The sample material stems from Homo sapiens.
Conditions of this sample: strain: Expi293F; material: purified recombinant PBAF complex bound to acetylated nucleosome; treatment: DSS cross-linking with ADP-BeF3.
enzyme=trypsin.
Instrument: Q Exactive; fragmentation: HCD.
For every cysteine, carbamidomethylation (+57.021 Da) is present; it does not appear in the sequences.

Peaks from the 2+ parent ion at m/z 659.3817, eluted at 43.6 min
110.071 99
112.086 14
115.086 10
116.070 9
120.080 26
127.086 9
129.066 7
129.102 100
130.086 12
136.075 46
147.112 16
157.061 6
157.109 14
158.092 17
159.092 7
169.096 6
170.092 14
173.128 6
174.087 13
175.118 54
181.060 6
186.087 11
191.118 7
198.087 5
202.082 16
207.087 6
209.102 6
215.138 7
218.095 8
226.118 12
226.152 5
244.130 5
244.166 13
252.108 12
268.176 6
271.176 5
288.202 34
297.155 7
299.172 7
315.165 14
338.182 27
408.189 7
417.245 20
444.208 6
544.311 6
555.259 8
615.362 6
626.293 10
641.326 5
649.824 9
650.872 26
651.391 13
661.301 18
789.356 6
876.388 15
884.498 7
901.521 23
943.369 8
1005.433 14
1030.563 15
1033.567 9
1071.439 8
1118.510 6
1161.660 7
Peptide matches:
- RKGLAFLDELR - almost certain
Modified residues: none; Elemental formula: C59H100N18O16; Share of listed intensity explained: 29%; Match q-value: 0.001; Order taken from the database: G3-D8
Annotation:
  175.118 y1
  288.202 y2
  417.245 y3
  1033.567 y9
  1161.660 y10
  901.521 b8
  1030.563 b9
  157.109 y1-H2O
  158.092 y1-NH3
  271.176 y2-NH3
  268.176 b2-NH3
  884.498 b8-NH3
  650.872 precursor-NH3(2+)
  112.086 immonium R-NH3
  120.080 immonium F
Probably mixed in: NSLESYAFNM[+15.9949]K, charge 2, m/z 660.30; its peaks: y1 147.112, b2 202.082, b3 315.165, y3 408.189, b4 444.208, y4 555.259, y5 626.293, y6 789.356, y7 876.388, y8 1005.433, y9 1118.510